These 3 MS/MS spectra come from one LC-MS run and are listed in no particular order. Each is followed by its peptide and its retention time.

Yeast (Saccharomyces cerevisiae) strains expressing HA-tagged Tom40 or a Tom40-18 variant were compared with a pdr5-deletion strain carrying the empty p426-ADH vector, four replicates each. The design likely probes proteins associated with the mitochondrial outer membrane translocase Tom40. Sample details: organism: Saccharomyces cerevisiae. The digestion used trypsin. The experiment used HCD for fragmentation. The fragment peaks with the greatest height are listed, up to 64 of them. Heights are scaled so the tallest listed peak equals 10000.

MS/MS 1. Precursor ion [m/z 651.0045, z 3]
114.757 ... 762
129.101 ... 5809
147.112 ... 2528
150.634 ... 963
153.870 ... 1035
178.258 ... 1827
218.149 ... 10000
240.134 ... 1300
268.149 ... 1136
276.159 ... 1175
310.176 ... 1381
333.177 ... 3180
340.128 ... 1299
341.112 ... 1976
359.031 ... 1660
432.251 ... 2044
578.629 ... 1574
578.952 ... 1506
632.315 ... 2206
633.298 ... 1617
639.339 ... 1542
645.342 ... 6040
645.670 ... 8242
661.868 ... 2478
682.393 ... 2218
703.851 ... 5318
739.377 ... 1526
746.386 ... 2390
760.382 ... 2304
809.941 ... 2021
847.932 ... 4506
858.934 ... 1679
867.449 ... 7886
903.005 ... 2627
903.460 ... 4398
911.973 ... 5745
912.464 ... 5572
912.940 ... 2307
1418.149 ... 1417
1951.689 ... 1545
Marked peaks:
- y1, 147.112
- y2, 218.149
- y3, 333.177
- y4, 432.251
- y6, 682.393
- y11++, 661.868
- y14++, 847.932
- y15++, 911.973
- b11++, 703.851
- b12++, 760.382
- b14++, 867.449
- y15-NH3++, 903.460
- b2-NH3, 240.134
- b14-NH3++, 858.934
- parent-NH3+++, 645.342
- parent-NH3+++ iso1, 645.670
Interpretation: KQEQDQIRNEHIVDAK (confidence 0.99)
Elution time: 48.7 minutes

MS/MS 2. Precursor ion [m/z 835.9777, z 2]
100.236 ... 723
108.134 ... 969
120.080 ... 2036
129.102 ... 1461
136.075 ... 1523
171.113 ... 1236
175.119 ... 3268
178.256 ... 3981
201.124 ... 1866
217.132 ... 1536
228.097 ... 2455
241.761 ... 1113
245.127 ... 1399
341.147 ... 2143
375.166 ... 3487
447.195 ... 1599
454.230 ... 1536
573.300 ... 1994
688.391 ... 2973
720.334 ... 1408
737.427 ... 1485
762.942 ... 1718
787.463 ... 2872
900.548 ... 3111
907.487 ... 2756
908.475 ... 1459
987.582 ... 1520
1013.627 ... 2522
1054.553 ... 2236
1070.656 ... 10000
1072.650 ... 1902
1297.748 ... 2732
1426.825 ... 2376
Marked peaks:
- y1, 175.119
- y6, 688.391
- y7, 787.463
- y8, 900.548
- y9, 1013.627
- y10, 1070.656
- y13, 1426.825
- b2, 245.127
- a2, 217.132
- internal-IG, 171.113
- internal-TV, 201.124
- internal-PENI, 454.230
- imm. F, 120.080
Interpretation: FPENIGLLVAETVLR (confidence 0.99)
Elution time: 111.3 minutes

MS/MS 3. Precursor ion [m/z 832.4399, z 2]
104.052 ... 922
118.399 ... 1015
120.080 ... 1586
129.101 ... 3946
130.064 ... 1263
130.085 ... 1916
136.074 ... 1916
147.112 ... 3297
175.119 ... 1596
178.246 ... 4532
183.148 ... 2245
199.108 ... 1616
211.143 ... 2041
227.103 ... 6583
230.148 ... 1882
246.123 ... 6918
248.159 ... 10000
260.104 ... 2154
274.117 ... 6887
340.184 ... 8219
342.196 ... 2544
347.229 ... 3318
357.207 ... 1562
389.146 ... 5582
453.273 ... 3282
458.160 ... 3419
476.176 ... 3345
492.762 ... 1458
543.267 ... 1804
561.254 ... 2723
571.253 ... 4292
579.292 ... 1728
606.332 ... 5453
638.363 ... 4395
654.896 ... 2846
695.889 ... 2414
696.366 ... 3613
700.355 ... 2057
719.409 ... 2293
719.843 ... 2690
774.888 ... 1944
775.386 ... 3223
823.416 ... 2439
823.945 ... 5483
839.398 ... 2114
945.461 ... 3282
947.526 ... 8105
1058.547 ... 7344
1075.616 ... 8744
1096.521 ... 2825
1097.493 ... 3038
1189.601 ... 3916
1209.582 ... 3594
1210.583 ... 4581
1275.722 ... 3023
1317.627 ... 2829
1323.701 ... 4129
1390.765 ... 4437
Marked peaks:
- y1, 147.112
- y2, 248.159
- y3, 347.229
- y5, 606.332
- y6, 719.409
- y8, 947.526
- y9, 1075.616
- y11, 1275.722
- y11++, 638.363
- y12, 1390.765
- y12++, 695.889
- b2, 274.117
- b3, 389.146
- b4, 476.176
- b8, 945.461
- b9, 1058.547
- b10, 1189.601
- b11, 1317.627
- y1-H2O, 129.101
- y1-NH3, 130.085
- y2-H2O, 230.148
- b4-H2O, 458.160
- b5-H2O, 571.253
- b12-NH3++, 700.355
- a2, 246.123
- internal-MQ, 260.104
- imm. M, 104.052
Interpretation: SWDSLKDLIMQVTK (confidence 0.99)
Elution time: 107.6 minutes